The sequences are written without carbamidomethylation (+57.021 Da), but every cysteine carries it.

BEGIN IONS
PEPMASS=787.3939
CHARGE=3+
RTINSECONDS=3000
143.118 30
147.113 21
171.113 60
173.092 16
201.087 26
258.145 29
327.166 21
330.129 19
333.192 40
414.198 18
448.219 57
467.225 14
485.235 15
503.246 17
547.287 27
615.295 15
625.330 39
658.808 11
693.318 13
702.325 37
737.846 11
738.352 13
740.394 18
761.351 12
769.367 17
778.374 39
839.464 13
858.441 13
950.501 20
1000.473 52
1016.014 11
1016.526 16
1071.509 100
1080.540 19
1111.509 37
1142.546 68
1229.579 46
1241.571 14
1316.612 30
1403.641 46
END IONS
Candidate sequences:
1. AEEMALSHLEPQNAVVLHEDK	0.90
PTMs: none | Theoretical neutral mass: 2359.1478 Da | Precursor error: +5.1 ppm | Source protein: Pre-mRNA-splicing factor cwf10 (cwf10, O94316) | Organism: Schizosaccharomyces pombe | Neutral mass: 2359.160 Da
Fragment assignments:
| m/z | ion |
|---|---|
| 147.113 | y1 |
| 740.394 | y6 |
| 839.464 | y7 |
| 625.330 | y11 2+ |
| 858.441 | y15 2+ |
| 950.501 | y17 2+ |
| 1016.014 | y18 2+ |
| 1080.540 | y19 2+ |
| 201.087 | b2 |
| 330.129 | b3 |
| 1111.509 | b10 |
| 761.351 | b14 2+ |
| 173.092 | a2 |
| 467.225 | internal SHLE |

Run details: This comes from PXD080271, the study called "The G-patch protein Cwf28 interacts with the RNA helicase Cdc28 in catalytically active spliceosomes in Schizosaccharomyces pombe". This one is from Schizosaccharomyces pombe. The sample: strain: h- cwf28-TAP::KanMX4; genotype: Cwf28 C-terminally TAP-tagged; material: tandem affinity purification eluate from cells; treatment: bait: Cwf28-TAP; medium: YE + 5S, 32 °C; extract: tandem affinity purification, tryptic digest. Proteins were cut into peptides with trypsin. Spectra were acquired by HCD fragmentation; the instrument was LTQ Orbitrap Elite.